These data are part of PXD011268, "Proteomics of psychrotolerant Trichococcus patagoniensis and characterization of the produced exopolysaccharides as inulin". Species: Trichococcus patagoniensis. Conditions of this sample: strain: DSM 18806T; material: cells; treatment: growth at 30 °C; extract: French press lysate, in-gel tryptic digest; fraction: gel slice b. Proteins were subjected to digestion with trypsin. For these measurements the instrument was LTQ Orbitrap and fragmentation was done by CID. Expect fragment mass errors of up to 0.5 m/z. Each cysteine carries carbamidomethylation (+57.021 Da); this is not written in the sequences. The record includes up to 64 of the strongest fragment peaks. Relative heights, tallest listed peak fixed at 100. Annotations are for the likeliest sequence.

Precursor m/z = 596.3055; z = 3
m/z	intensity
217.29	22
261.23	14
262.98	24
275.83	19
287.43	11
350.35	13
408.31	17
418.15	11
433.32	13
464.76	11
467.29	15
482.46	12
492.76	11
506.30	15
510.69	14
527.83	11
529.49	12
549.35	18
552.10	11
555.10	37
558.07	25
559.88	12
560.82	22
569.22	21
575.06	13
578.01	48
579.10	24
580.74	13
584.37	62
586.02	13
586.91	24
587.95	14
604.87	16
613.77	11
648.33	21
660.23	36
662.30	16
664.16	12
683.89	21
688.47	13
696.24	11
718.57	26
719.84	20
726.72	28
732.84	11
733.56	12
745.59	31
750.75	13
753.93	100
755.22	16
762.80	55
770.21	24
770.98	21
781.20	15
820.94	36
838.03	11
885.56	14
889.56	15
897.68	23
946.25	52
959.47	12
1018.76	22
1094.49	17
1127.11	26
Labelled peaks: 262.98 -> b2 | 482.46 -> b10(2+) | 527.83 -> y10(2+) | 555.10 -> b11-H2O(2+) | 613.77 -> b12(2+) | 648.33 -> y12(2+) | 660.23 -> y6 | 762.80 -> y15(2+) | 770.21 -> b15(2+) | 820.94 -> b16(2+) | 946.25 -> b10-H2O | 1127.11 -> b11
Sequence: VYAGTLQSGSYVQNATK [fairly high]
Formula: C78H123N21O27
Precursor error: +2.8 ppm
Bond coverage: 8 of 16
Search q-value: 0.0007
Protein: Elongation factor G (fusA, A0A2T5IP98)
Location: 330-346
Observed mass: 1785.895 Da
Order not fixed by the main ion series: V1-Y2, A3-T5, L6-Q7, S8-S10, Q13-A15